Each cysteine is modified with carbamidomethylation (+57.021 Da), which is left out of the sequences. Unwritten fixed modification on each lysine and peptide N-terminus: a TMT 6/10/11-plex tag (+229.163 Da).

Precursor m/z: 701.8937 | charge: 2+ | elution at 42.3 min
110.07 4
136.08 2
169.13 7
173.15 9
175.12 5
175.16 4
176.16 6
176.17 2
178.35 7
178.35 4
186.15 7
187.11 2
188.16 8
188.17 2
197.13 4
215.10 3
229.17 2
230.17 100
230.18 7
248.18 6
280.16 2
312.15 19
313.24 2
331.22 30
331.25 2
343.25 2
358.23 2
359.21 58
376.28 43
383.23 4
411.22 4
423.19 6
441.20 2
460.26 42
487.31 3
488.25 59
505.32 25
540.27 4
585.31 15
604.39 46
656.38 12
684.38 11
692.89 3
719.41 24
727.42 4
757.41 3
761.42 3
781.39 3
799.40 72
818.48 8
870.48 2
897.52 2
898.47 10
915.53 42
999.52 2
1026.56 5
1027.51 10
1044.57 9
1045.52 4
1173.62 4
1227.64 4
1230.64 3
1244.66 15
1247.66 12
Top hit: EEPVDVEK
P(correct): 0.99
Modified residues: only the fixed ones | Formula: C56[13C]8H105N11[15N]2O21 | Matched intensity: 82% | Backbone bonds with an ion: 7 of 7 | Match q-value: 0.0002 | Residues whose order the peaks leave open: none
Peaks accounted for: 169.13: internal PV-CO, 187.11: internal VD-CO, 197.13: internal PV, 215.10: internal VD, 230.17: cleaved tag, 312.15: internal PVD, 331.22: a1+, 359.21: b1+, 376.28: y1+, 411.22: internal PVDV, 441.20: internal EPVD, 460.26: a2+, 487.31: y2-H2O+, 488.25: b2+, 505.32: y2+, 540.27: internal PVDVE, 585.31: b3+, 604.39: y3+, 656.38: a4+, 684.38: b4+, 692.89: precursor-H2O++, 719.41: y4+, 781.39: b5-H2O+, 799.40: b5+, 818.48: y5+, 870.48: a6+, 897.52: y6-H2O+, 898.47: b6+, 915.53: y6+, 999.52: a7+, 1026.56: y7-H2O+, 1027.51: b7+, 1044.57: y7+

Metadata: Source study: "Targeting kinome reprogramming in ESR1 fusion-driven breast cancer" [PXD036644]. The study covers Homo sapiens and Mus musculus. The sample: material: patient-derived xenograft tumor; clinical group: ER-positive breast cancer; fraction: 04. The proteins had been digested by trypsin. Note that the data were acquired on LTQ Orbitrap with HCD fragmentation.